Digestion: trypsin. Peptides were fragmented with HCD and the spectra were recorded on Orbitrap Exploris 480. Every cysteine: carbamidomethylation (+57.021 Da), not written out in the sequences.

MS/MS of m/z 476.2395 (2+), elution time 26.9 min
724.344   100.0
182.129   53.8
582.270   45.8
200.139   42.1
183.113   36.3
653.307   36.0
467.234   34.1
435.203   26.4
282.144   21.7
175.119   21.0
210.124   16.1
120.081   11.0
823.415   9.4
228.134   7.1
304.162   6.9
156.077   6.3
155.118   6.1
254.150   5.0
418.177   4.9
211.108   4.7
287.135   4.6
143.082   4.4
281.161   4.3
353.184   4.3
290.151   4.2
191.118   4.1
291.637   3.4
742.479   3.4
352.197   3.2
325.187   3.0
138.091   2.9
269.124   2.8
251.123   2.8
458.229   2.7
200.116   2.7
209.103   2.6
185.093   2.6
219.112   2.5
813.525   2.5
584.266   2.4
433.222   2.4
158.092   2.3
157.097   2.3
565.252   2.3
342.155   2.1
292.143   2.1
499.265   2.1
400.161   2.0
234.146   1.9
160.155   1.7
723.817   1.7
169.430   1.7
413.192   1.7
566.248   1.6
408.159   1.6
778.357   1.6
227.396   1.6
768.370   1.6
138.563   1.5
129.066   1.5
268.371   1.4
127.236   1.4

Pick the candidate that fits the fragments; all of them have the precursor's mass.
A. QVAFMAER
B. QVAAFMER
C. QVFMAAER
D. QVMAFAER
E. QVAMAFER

Option B. Number of matched b and y ions: 6 for A, 9 for B, 5 for C, 5 for D and 6 for E.

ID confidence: high
Matched peaks: imm(F) (120.081), int(AA) (143.082), y(1)-NH3 (158.092), y(1) (175.119), int(AF-CO) (191.118), a(2) (200.139), b(2)-H2O (210.124), b(2)-NH3 (211.108), int(AF) (219.112), b(2) (228.134), b(3)-H2O (281.161), b(3)-NH3 (282.144), y(2)-NH3 (287.135), int(AAF) (290.151), y(4)^2 (291.637), y(2) (304.162), b(4)-H2O (352.197), b(4)-NH3 (353.184), int(FME) (408.159), y(3)-NH3 (418.177), y(3) (435.203), parent-H2O^2 (467.234), b(5)-H2O (499.265), y(4) (582.270), y(5) (653.307), y(6) (724.344), y(7) (823.415)